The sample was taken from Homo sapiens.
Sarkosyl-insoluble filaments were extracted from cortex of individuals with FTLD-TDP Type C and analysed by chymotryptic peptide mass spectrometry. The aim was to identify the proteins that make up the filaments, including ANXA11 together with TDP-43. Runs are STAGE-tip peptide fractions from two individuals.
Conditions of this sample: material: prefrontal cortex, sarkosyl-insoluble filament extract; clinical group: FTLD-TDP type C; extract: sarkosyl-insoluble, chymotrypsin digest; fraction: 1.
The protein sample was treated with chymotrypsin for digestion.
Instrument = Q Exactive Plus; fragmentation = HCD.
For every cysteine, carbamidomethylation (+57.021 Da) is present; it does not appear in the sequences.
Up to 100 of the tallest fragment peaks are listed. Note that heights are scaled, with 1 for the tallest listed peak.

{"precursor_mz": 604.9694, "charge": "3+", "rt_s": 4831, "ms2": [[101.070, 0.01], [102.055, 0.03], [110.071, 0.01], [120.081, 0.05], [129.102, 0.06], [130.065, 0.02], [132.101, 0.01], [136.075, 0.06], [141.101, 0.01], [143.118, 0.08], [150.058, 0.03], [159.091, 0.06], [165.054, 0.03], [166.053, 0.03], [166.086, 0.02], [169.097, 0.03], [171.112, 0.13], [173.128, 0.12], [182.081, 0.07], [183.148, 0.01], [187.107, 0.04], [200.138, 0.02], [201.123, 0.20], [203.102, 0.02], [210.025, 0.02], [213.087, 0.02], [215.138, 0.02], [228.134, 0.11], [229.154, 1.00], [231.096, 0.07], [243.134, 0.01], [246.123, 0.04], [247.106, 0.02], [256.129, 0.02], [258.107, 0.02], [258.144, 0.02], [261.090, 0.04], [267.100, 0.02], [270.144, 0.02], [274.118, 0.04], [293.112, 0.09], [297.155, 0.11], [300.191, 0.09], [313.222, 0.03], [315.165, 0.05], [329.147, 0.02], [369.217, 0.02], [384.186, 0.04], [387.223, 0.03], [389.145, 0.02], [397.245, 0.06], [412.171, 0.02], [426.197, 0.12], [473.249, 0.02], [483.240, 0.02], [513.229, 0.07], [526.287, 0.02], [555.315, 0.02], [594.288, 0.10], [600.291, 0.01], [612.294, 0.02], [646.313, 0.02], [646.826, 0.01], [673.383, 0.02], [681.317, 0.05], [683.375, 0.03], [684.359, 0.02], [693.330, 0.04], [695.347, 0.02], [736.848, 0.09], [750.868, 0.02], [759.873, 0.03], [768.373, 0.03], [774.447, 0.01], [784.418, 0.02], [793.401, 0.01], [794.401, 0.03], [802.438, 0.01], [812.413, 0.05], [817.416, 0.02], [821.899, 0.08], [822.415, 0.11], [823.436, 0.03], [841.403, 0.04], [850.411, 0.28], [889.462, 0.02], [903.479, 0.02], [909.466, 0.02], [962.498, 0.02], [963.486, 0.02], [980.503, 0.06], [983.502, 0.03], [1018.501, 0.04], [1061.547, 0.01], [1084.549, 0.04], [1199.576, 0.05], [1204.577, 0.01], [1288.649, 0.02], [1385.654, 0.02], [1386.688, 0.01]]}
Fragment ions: 182.08 (y1), 412.17 (y3), 768.37 (y6), 983.50 (y8), 1084.55 (y9), 1199.58 (y10), 600.29 (y10^2), 1385.65 (y11), 693.33 (y11^2), 736.85 (y12^2), 821.90 (y14^2), 850.41 (y15^2), 171.11 (b2), 228.13 (b3), 1288.65 (b12), 293.11 (y2-H2O), 841.40 (y15-H2O^2), 143.12 (a2), 200.14 (a3), 258.14 (GLS internal), 315.17 (GGLS internal), 389.15 (SWD internal), 102.06 (immonium E), 136.08 (immonium Y), 159.09 (immonium W)
Likeliest peptide: IGGLSWDTSKKDLTEY
Probability: 0.99
Lower-ranked matches: none close
Modifications: none; Elemental formula: C81H125N19O28; Calculated monoisotopic mass: 1811.8941 Da; Mass error: -4.3 ppm; Bond coverage: 12 of 15; Protein: Heterogeneous nuclear ribonucleoprotein D-like (HNRNPDL, O14979); Protein positions: 152-167; Neutral mass: 1811.886 Da; Residues whose order the peaks leave open: S9-K10, K11-D12, T14-E15